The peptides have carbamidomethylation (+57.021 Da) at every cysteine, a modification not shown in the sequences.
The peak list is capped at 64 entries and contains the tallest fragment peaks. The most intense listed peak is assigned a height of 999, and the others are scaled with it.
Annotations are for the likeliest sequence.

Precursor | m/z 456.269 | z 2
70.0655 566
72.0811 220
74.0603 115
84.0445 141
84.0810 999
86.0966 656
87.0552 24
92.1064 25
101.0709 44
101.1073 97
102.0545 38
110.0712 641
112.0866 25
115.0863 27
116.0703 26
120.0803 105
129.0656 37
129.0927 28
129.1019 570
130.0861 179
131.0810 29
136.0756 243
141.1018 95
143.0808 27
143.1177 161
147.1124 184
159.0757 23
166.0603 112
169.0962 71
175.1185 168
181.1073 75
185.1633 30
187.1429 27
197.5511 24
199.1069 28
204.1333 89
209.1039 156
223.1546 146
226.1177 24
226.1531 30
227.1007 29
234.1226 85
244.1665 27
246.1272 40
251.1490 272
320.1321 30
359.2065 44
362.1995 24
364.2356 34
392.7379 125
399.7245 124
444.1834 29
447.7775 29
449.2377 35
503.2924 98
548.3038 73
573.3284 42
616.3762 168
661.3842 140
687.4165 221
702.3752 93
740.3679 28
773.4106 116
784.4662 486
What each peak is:
y1+	147.1124
y2+	204.1333
y4+	362.1995
y5+	449.2377
y6+	548.3038
y7+	661.3842
y8++	399.7245
b2+	251.1490
b3+	364.2356
y1-H2O+	129.1019
y1-NH3+	130.0861
a2+	223.1546
immonium V	72.0811
immonium K-NH3	84.0810
immonium L/I	86.0966
immonium K	101.1073
immonium H	110.0712
Peptide matches:
1. LHIVSSAGK (confident, 99%)
Modified residues: none
Molecular formula: C40H70N12O12
Share of listed intensity explained: 52%
Protein: Elongator complex protein 1 (MEDL_53666, A0A8S3U6R8)
Protein positions: 357-365
Species: Mytilus edulis
Observed mass: 910.523 Da
Order not fixed by the main ion series: S6-A7

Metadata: The analysed material came from Mytilus edulis. Experimental condition: material: digestive gland mitochondria; extract: phosphoprotein enrichment; treatment: normoxic control. Proteolysis was carried out with trypsin. Spectrometer: Q Exactive.